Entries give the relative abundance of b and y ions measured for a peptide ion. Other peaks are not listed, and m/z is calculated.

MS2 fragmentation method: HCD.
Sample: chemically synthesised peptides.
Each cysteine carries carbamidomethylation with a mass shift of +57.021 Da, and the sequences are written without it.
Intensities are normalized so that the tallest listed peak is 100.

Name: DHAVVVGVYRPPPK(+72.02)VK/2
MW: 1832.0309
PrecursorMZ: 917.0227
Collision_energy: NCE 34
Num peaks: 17
147.113 6 y1
246.181 3 y2
253.093 74 b2
324.130 100 b3
423.199 63 b4
522.267 32 b5
543.350 4 y4
621.336 8 b6
678.357 5 b7
737.456 17 y6
777.425 4 b8
893.557 3 y7
1056.620 5 y8
1096.590 5 b10
1212.710 13 y10
1311.778 8 y11
1410.847 6 y12

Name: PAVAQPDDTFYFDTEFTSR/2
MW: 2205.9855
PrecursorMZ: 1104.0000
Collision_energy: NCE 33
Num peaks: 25
169.097 100 b2
175.119 9 y1
262.151 3 y2
268.166 81 b3
339.203 54 b4
363.199 5 y3
467.261 27 b5
510.267 14 y4
564.314 2 b6
639.310 4 y5
679.341 1 b7
740.357 43 y6
794.368 2 b8
855.384 10 y7
870.873 3 y14^2
1002.453 19 y8
1165.516 19 y9
1312.584 11 y10
1413.632 27 y11
1528.659 14 y12
1643.686 5 y13
1697.733 4 b15
1740.739 83 y14
1868.797 2 y15
1939.834 8 y16

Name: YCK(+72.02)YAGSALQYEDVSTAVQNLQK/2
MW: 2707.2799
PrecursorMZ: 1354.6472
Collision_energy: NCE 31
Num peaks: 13
147.113 62 y1
275.171 65 y2
502.298 65 y4
630.357 96 y5
729.425 100 y6
800.462 30 y7
815.339 34 b6
901.510 7 y8
975.992 68 y18^2
988.542 67 y9
1202.638 5 y11
1494.743 10 y13
1735.886 64 y15

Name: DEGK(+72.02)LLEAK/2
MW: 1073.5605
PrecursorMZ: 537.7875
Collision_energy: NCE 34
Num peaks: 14
147.113 23 y1
218.150 55 y2
245.077 43 b2
302.098 5 b3
347.193 32 y3
387.242 2 y6^2
415.753 1 y7^2
460.277 45 y4
502.214 10 b4
573.361 80 y5
615.298 3 b5
773.477 16 y6
830.498 100 y7
959.541 2 y8

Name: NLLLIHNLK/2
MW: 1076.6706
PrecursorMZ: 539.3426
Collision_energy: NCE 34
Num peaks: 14
147.113 50 y1
228.134 84 b2
260.197 13 y2
312.695 6 y5^2
341.218 62 b3
369.237 10 y6^2
374.240 31 y3
425.779 13 y7^2
454.302 8 b4
511.299 71 y4
624.383 66 y5
704.445 14 b6
737.467 96 y6
850.551 100 y7

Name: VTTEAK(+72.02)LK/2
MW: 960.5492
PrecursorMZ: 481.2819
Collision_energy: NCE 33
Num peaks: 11
147.113 11 y1
201.123 28 b2
260.197 14 y2
302.171 1 b3
381.224 2 y6^2
460.313 20 y3
502.251 18 b5
531.350 51 y4
660.393 35 y5
761.440 100 y6
862.488 50 y7

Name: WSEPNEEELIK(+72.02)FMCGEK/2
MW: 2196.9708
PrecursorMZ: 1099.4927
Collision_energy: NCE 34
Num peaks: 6
147.113 37 y1
274.119 54 b2
276.155 13 y2
333.177 100 y3
403.161 26 b3
493.208 17 y4

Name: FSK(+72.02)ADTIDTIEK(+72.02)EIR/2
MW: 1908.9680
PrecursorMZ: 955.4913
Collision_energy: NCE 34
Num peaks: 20
175.119 37 y1
235.108 5 b2
288.203 19 y2
417.246 15 y3
418.213 14 b7^2
435.224 32 b3
506.261 10 b4
617.362 22 y4
722.336 5 b6
746.404 30 y5
835.420 4 b7
859.488 19 y6
950.447 4 b8
960.536 54 y7
1075.563 100 y8
1188.647 43 y9
1289.695 57 y10
1404.722 90 y11
1475.759 81 y12
1675.875 5 y13